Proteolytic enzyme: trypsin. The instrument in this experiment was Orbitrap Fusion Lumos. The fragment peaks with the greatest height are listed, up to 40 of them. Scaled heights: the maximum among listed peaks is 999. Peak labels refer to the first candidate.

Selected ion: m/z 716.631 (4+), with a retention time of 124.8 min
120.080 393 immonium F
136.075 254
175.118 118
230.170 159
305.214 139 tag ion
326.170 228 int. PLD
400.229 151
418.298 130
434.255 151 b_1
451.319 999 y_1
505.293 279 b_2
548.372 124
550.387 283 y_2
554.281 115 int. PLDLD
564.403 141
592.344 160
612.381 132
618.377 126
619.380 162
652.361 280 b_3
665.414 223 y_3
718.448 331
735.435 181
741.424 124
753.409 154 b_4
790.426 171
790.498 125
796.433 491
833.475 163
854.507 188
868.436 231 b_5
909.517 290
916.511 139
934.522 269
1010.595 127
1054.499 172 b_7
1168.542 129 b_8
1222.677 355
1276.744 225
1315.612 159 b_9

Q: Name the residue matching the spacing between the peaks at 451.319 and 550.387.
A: The observed gap, 99.068, agrees with the residue mass of valine (V), 99.068.

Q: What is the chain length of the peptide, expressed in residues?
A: The peptide is 20 residues long.

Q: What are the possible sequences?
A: [TMTpro]-EAFTDADNFGIQFPLDLDVK[TMTpro]
Chance of being right: 0.99